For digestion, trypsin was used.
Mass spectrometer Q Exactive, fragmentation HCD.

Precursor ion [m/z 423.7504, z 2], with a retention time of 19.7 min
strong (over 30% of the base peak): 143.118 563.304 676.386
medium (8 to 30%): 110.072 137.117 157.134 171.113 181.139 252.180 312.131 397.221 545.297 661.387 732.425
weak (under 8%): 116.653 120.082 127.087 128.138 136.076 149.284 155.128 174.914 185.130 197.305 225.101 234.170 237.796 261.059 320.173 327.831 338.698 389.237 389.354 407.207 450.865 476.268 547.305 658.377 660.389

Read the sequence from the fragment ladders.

Precursor m/z 423.7504, charge 2+, neutral mass 845.486 Da.

y ladder (C-terminus first), start = water + proton (19.018):
y1 155.128: +136.110 = K(+8.01)
y2 252.180: +97.052 = P
y3 389.237: +137.057 = H
y4 476.268: +87.031 = S
y5 563.304: +87.036 = S
y6 676.386: +113.082 = L/I
How far from the last y ion to MH+? 170.11 = a gap (could be A + V, or G + L/I, in either order)

These steps get as far as <gap 170.11>LSSHPK[+8.0142], leaving the gaps open. Any L could be I.

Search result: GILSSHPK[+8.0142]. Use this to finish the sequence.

- GI: calculated 170.106, observed 170.11
Calculated mass 845.485 Da; observed 845.486 Da.

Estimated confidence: 99%
Peaks accounted for: 110.07 immonium H; 137.12 y1-H2O; 143.12 a2; 155.13 y1; 171.11 b2; 234.17 y2-H2O; 252.18 y2; 312.13 internal SSH; 338.70 y6++; 389.24 y3; 476.27 y4; 545.30 y5-H2O; 563.30 y5; 658.38 y6-H2O; 676.39 y6